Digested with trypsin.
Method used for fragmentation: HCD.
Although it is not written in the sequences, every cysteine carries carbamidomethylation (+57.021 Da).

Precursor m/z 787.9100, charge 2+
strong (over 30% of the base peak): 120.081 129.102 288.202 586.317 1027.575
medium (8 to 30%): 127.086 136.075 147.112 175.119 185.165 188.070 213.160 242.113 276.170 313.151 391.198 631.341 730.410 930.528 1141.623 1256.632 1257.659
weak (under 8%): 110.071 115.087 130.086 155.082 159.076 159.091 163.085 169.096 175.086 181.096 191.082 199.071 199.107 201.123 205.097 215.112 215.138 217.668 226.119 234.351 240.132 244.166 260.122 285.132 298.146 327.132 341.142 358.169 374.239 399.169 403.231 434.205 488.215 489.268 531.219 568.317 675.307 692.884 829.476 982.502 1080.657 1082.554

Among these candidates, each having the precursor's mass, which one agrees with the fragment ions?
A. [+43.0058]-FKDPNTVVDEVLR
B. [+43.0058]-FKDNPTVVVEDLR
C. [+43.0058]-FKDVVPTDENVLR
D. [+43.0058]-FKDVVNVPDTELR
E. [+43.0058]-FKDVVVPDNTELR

B.

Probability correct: 99%
Peaks accounted for:
  175.119 y1 +R
  288.202 y2 +L
  403.231 y3 +D
  631.341 y5 +VE
  730.410 y6 +V
  829.476 y7 +V
  930.528 y8 +T
  1027.575 y9 +P
  1141.623 y10 +N
  1256.632 y11 +D
  692.884 y12 2+ +K
  191.082 b1 +[+43.0058]-F
  434.205 b3 +KD
  531.219 b4-NH3
  163.085 a1
  181.096 internal PT-H2O
  199.107 internal PT
  201.123 internal TV
  313.151 internal NPT
  327.132 internal DNP
  120.081 Imm-F